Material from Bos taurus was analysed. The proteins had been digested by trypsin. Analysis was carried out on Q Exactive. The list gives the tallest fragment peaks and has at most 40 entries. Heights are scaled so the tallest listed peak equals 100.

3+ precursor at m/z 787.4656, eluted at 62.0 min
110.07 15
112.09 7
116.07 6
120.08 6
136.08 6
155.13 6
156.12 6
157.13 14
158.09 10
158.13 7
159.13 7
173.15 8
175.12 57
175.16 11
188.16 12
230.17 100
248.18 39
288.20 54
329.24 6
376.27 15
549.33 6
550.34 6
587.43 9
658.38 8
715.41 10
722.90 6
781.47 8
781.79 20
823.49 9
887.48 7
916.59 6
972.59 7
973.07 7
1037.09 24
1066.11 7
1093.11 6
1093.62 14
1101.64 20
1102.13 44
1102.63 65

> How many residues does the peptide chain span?
14 residues in total.

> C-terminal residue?
The residue is arginine (R).

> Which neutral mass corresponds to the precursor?
2359.375 Da, where the mass equals 3 times (m/z − 1.00728).

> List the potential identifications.
(tmt)-K(tmt)VTEENK(tmt)ELANELR [99%]

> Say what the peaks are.
- 112.09: imm. R-NH3
- 158.09: y1-NH3
- 175.12: y1
- 230.17: intact tag
- 288.20: y2
- 587.43: b1
- 658.38: y9(2+)
- 715.41: y6
- 722.90: y10(2+)
- 781.47: parent-H2O(3+)
- 781.79: parent-NH3(3+)
- 823.49: b8(2+)
- 887.48: y13(2+)
- 916.59: b4
- 972.59: b11(2+)
- 1037.09: b12(2+)
- 1093.62: b13(2+)

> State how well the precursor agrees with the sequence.
The calculated value is m/z 787.4633, and the resulting error is +3.0 ppm.

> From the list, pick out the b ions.
b1, b4, b8, b11, b12 and b13.

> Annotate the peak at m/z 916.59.
The peak at m/z 916.59 is assigned to b4, which represents the first 4 residues (KVTE), charge 1+.